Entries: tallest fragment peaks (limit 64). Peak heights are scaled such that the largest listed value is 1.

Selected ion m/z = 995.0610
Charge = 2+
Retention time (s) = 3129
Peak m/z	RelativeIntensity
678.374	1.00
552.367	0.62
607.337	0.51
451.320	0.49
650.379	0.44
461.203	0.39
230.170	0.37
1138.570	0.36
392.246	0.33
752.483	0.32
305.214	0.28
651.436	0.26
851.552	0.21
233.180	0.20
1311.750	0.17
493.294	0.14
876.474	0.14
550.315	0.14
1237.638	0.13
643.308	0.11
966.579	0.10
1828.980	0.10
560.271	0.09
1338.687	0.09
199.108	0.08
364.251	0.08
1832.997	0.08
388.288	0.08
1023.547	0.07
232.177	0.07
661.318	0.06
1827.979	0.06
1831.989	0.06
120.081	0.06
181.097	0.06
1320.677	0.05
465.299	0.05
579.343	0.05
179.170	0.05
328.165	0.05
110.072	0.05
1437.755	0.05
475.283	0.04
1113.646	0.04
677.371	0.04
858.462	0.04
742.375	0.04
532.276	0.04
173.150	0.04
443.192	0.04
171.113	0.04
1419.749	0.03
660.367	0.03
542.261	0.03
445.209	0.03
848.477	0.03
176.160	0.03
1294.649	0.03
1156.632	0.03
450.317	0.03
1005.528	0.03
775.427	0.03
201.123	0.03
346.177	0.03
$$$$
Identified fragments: 451.320 y1 +K(+304.21), 552.367 y2 +T, 651.436 y3 +V, 752.483 y4 +T, 851.552 y5 +V, 966.579 y6 +N(+0.98), 1113.646 y7 +F, 1311.750 y9 +PT, 392.246 b1 +(+304.21)-S, 493.294 b2 +T, 550.315 b3 +G, 607.337 b4 +G, 678.374 b5 +A, 775.427 b6 +P, 876.474 b7 +T, 1023.547 b8 +F, 1138.570 b9 +N(+0.98), 1237.638 b10 +V, 1338.687 b11 +T, 1437.755 b12 +V, 475.283 b2-18, 660.367 b5-18, 858.462 b7-18, 1005.528 b8-18, 1320.677 b11-18, 1419.749 b12-18, 364.251 a1, 465.299 a2, 579.343 a4, 650.379 a5, 848.477 a7, 171.113 int PT-28, 181.097 int PT-18, 199.108 int PT, 201.123 int VT, 328.165 int PTF-18, 346.177 int PTF, 461.203 int PTFN(+0.98), 560.271 int PTFN(+0.98)V, 661.318 int PTFN(+0.98)VT, 120.081 immonium F, 305.214 whole tag
Best match: (+304.21)-STGGAPTFN(+0.98)VTVTK(+304.21)
Estimated probability: 0.99
Runners-up: none found
Mods: a TMTpro tag on the N-terminus, deamidation on N9 and a TMTpro tag on K14
Molecular formula: C76[13C]14H147N17[15N]4O28
Explained intensity: 82%
Bond coverage: 13 of 13
Source protein: Profilin-1 (PFN1, P07737)
Location: 92-105
Species: Homo sapiens
Observed mass: 1988.107 Da

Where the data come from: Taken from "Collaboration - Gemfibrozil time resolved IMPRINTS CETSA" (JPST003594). Material from Homo sapiens was analysed. Sample conditions: strain: PC3; fraction: 12. Proteins were proteolysed with trypsin. These are HCD spectra acquired on Q Exactive.